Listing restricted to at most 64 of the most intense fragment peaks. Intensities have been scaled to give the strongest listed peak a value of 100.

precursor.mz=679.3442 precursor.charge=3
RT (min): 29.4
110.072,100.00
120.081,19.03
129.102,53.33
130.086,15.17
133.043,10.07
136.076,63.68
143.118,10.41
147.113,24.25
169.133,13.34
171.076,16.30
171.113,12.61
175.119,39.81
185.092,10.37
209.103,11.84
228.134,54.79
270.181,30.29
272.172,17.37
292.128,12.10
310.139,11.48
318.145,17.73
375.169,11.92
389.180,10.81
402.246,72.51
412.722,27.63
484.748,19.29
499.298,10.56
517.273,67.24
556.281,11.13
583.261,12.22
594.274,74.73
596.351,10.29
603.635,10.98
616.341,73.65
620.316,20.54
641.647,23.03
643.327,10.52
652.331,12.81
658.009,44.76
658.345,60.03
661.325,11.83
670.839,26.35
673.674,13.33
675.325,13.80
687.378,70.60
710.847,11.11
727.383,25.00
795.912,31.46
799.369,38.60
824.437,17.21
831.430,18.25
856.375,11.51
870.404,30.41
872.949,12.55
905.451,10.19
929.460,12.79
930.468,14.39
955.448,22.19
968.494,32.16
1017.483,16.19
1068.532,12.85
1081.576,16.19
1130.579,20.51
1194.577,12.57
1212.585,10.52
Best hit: INM(ox)AHLC(cam)VIGSHAVN(deam)GVAR (confidence 99%)
Monoisotopic mass: 2035.0091 Da; Intensity explained: 63%; Cleavages seen: 15 of 18
Peaks accounted for:
110.072  imm(H)
133.043  imm(C(cam))
143.118  IG-28 internal
171.113  IG internal
175.119  y1
209.103  AH internal
228.134  b2
270.181  VIG internal
375.169  b3
402.246  y4
412.722  y8(2+)
484.748  y10(2+)
517.273  y5
583.261  b5
603.635  y17(3+)
616.341  y6
641.647  y18(3+)
658.009  precursor-64(3+)
658.345  precursor-64(3+) isotope
670.839  y13(2+)
673.674  precursor-17(3+)
675.325  b12(2+)
687.378  y7
710.847  b13(2+)
727.383  y14(2+)
795.912  y15(2+)
824.437  y8
831.430  y16(2+)
856.375  b7
955.448  b8
968.494  y10
1068.532  b9
1081.576  y11
1194.577  b11-18
1212.585  b11

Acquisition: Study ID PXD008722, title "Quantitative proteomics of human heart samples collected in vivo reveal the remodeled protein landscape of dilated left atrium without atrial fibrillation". The biological source of the sample is Homo sapiens. Recorded for this sample: material: right atrium biopsy; clinical group: mitral valve regurgitation; fraction: 10. Proteins were proteolysed with trypsin. Spectra were recorded on Q Exactive using HCD fragmentation.